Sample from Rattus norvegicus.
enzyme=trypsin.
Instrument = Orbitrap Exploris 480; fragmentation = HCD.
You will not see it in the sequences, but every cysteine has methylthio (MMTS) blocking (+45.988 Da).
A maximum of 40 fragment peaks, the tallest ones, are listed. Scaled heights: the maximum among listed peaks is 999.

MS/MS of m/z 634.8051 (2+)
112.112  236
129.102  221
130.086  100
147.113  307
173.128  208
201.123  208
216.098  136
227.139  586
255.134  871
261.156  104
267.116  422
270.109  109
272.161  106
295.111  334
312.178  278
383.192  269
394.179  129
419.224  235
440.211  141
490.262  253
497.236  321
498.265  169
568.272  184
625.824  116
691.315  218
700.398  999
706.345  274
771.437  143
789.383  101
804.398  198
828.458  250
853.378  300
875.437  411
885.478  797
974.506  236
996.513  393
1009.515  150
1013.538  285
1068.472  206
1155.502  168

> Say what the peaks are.
y1 (147.113), y7 (853.378), y6 (706.345), y1-H2O (129.102), a2 (173.128), b2 (201.123), y9 (1068.472), y10 (1155.502), y7-CH4SO (789.383), y1-NH3 (130.086)

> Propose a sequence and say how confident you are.
LSSQM(ox)AEDMLK (high)

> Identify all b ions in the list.
b2.

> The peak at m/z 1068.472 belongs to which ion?
m/z 1068.472 = y9; the last 9 residues (SQMAEDMLK), charge 1+.

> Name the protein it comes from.
Glycine C-acetyltransferase (Gcat, A0A0G2K2Q2), residues 355 to 365.